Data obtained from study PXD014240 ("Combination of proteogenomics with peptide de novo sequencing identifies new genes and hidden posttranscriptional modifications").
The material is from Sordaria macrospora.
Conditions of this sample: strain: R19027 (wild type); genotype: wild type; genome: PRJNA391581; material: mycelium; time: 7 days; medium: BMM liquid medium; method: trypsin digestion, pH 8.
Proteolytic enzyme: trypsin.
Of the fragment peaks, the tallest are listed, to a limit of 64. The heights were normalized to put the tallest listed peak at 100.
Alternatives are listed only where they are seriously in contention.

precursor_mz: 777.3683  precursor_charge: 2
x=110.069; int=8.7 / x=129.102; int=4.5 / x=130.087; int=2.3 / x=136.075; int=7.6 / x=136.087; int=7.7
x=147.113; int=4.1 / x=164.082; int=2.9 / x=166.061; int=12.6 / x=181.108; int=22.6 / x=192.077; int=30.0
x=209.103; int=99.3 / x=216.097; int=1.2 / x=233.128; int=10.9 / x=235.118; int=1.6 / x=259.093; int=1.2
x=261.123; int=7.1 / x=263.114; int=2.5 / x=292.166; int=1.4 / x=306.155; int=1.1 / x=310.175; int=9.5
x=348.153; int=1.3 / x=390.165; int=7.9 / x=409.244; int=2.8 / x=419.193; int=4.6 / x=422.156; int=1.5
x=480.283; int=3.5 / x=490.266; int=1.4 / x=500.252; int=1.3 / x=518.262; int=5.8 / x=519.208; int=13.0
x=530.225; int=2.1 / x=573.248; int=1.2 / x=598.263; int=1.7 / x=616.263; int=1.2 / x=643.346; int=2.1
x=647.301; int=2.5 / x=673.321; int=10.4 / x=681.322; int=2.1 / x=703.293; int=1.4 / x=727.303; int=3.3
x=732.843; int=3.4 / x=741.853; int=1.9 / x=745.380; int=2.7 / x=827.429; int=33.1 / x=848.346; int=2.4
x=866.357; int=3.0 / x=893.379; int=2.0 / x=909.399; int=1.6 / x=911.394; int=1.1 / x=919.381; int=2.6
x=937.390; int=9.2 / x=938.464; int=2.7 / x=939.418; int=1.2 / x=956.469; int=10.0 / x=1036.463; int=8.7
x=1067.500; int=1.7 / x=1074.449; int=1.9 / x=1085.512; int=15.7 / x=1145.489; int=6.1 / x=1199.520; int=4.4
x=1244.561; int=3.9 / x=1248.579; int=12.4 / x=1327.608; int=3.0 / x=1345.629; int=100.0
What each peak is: y11+ = 1345.63; b2+ = 209.10; y7+ = 827.43; a2+ = 181.11; y9+ = 1085.51; internal-PYEE = 519.21; y10+ = 1248.58; internal-PY-CO = 233.13; y11++ = 673.32; y8+ = 956.47; y2+ = 310.18; immonium H = 110.07; internal-PYE = 390.17; immonium Y = 136.08; internal-PY = 261.12; b10+ = 1145.49; internal-PSYAV = 518.26; internal-PSYA = 419.19; y1-H2O+ = 129.10; y1+ = 147.11; b11+ = 1244.56; y4+ = 480.28; y12-H2O++ = 732.84; b6+ = 727.30; y11-H2O+ = 1327.61; y3+ = 409.24; y8-H2O+ = 938.46; y1-NH3+ = 130.09; internal-PSYAVY = 681.32; y5+ = 643.35; b8-H2O+ = 893.38; b9+ = 1074.45; y12++ = 741.85; b5+ = 598.26; y9-H2O+ = 1067.50; internal-HP = 235.12; internal-YEE = 422.16; y2-H2O+ = 292.17; internal-PYEEPS = 703.29; internal-PSY = 348.15; b10++ = 573.25; internal-PYEEP = 616.26; internal-EE = 259.09; b3+ = 306.16; b8+ = 911.39
First choice: AHPYEEPSYAVYK
Estimated confidence: 99%
Monoisotopic mass: 1552.7198 Da
Mass error: +1.4 ppm
Protein: ATP phosphoribosyltransferase (SMACR_08778, A0A8S8ZE30)
Protein positions: 100-112
Species: Sordaria macrospora
Precursor neutral mass: 1552.722 Da
Stretches of unproven order: P7-S8